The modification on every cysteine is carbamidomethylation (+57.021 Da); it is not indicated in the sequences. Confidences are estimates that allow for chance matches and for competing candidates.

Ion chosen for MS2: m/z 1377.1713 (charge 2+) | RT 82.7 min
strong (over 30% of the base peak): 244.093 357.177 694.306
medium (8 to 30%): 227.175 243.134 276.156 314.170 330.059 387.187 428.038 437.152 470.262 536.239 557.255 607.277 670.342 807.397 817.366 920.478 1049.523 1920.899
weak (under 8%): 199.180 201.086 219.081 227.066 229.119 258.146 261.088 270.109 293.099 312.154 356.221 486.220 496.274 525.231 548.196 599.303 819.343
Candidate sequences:
* DQIIEAVSAMSVM(+15.99)DVVELISAMEEK [low]
* DQIIEAVSAM(+15.99)SVMDVVELISAMEEK [low]
Protein's organism: Klebsiella pneumoniae
Fragment ions (top candidate): 199.180 -> int(II-28); 201.086 -> int(EA); 219.081 -> int(MS); 227.066 -> b2-17; 227.175 -> int(II); 229.119 -> int(VE); 243.134 -> int(IE); 244.093 -> b2; 258.146 -> y2-18; 261.088 -> int(ME); 276.156 -> y2; 314.170 -> int(IEA); 356.221 -> int(IIE); 357.177 -> b3; 387.187 -> y3-18; 470.262 -> b4; 536.239 -> y4; 599.303 -> b5; 607.277 -> y5; 670.342 -> b6; 694.306 -> y6; 807.397 -> y7; 920.478 -> y8; 1049.523 -> y9

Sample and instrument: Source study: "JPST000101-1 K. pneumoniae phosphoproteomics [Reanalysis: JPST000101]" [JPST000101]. Sampled organism(s): Klebsiella pneumoniae. Conditions of this sample: extract: phosphopeptide enrichment. Proteins were cut into peptides with trypsin. The experiment used TripleTOF 5600 as its mass spectrometer.